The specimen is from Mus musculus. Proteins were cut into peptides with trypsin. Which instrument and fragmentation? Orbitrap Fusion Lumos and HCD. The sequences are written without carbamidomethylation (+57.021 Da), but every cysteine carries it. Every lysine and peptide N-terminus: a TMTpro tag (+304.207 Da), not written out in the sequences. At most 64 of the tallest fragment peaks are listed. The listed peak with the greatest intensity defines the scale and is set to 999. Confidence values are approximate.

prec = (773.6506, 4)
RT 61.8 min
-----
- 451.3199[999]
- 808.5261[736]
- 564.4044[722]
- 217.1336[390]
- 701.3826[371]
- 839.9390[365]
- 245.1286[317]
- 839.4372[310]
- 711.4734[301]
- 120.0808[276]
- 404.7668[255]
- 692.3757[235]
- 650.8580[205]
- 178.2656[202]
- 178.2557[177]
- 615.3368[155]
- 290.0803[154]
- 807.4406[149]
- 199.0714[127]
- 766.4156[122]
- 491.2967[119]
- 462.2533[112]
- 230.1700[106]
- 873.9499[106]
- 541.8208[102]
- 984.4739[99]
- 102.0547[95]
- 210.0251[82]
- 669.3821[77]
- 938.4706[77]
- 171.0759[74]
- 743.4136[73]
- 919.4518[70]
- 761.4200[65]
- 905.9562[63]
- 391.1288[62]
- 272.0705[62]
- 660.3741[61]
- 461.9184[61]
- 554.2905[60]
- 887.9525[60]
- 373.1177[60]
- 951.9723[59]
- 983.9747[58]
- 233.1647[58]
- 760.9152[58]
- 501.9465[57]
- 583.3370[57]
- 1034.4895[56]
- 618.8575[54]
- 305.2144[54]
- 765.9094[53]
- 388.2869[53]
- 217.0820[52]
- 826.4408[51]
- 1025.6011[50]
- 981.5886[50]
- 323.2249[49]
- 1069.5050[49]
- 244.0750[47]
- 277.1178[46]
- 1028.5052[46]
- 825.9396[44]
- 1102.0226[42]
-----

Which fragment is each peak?
mz,ion
102.0547,imm. E
120.0808,imm. F
199.0714,internal DT-H2O
217.0820,internal DT
217.1336,internal PF-CO
245.1286,internal PF
272.0705,internal EC-H2O
277.1178,internal FE
290.0803,internal EC
305.2144,whole tag
373.1177,internal CET-H2O
391.1288,internal CET
404.7668,y4²⁺
451.3199,y1
491.2967,b3²⁺
541.8208,b4²⁺
564.4044,y2
615.3368,b5²⁺
650.8580,b6²⁺
692.3757,b7-H2O²⁺
701.3826,b7²⁺
711.4734,y3
765.9094,b8-H2O²⁺
808.5261,y4
839.4372,b9²⁺
839.9390,b9²⁺ isotope
919.4518,b10²⁺
981.5886,b3
983.9747,b11²⁺
984.4739,b11²⁺ isotope
1034.4895,b12²⁺
1069.5050,b13-NH3²⁺

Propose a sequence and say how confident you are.
1. EKDTM[+15.9949]ATFECETSEPFIK: almost certain, 99%

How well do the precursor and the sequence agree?
From the calculated m/z, 773.6501, an error of +0.7 ppm follows.

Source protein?
Titin (Ttn, A2ASS6), residues 2193 to 2210.

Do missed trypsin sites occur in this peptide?
1, namely after K2.

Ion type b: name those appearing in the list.
b3, b4, b5, b6, b7, b9, b10, b11 and b12.